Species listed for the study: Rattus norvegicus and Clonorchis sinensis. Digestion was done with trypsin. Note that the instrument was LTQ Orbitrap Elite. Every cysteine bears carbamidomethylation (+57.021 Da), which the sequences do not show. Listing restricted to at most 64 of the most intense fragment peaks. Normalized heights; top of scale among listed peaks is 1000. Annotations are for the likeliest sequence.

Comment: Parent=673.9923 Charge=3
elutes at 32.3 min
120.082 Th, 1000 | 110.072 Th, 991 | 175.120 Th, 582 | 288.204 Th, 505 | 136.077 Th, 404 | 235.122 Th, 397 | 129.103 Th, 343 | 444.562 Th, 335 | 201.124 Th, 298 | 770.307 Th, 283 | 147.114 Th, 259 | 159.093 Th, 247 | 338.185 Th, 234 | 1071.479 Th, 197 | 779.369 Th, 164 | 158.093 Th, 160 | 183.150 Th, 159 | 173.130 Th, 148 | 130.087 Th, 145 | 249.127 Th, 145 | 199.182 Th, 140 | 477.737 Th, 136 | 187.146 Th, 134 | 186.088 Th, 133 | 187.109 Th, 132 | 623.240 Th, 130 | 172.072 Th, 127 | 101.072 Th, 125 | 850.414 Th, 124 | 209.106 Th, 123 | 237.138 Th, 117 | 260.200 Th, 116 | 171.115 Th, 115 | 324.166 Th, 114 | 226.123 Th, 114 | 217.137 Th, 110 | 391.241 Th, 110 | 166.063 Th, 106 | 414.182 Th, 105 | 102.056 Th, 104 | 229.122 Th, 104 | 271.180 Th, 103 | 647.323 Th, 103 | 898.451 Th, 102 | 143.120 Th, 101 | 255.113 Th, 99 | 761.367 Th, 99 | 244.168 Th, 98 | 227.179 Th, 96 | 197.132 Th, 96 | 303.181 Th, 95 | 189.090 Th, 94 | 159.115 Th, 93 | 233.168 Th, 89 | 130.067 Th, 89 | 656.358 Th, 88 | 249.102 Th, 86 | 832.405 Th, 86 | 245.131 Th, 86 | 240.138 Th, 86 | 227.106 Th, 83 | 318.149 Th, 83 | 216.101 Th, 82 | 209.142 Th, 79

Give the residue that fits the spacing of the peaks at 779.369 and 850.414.
It works out to 71.045, which fits alanine (A) (residue mass 71.037).

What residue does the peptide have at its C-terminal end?
Arginine (R).

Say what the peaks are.
101.072 imm Q, 110.072 imm H, 120.082 imm F, 158.093 y1-17, 175.120 y1, 235.122 b2, 303.181 y2, 324.166 b6-18(2+), 623.240 y4, 647.323 b6-18, 761.367 b7-18, 770.307 y5, 779.369 b7, 832.405 b8-18, 850.414 b8, 1071.479 y8

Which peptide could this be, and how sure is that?
#1 HPTDLTNAVSTIFCCQR | 0.99

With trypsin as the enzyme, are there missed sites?
None.

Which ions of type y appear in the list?
y1, y2, y4, y5 and y8.

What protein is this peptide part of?
Snake toxin/toxin-like domain-containing protein (CSKR_204022, A0A8T1MZ84, Clonorchis sinensis), residues 80 to 96.